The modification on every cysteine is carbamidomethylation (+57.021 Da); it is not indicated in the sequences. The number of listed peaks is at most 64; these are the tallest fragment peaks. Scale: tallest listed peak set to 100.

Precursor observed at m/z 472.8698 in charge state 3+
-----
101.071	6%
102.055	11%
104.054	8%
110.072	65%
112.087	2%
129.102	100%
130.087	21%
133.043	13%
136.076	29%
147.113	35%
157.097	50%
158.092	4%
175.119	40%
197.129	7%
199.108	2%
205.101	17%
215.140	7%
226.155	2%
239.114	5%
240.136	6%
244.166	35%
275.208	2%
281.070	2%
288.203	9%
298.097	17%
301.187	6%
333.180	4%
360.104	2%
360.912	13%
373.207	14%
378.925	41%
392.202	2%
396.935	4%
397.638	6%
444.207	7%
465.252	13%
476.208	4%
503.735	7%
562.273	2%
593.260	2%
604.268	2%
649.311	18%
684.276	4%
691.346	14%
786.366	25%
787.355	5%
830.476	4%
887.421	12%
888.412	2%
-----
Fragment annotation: immonium M 104.054, immonium H 110.072, immonium R-NH3 112.087, immonium C(cam) 133.043, y1-NH3 158.092, y1 175.119, a2 205.101, y2 288.203, y7++ 444.207, y8-H2O++ 503.735, y4 562.273, y5 649.311, y6 786.366, y7 887.421
Top candidate: TMCHTHSCNLR, very strong, 99%
Mods: only the fixed ones | Formula: C54H89N21O18S3 | Calculated mass: 1415.5857 Da | Precursor mass error: +1.3 ppm | Backbone bonds with an ion: 6 of 10 | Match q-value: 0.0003 | Measured neutral mass: 1415.588 Da

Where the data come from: This sample is of Arabidopsis thaliana origin. The sample: strain: Col-0; material: roots; treatment: naphthyl acetic acid; dose: 5 µM; time: 3 days after treatment (17 days growth); medium: 0.3x Murashige and Skoog, 1% sucrose, liquid; extract: anti-GFP co-immunoprecipitation of crosslinked microsomes. Proteins were cut into peptides with trypsin. Source instrument: Q Exactive.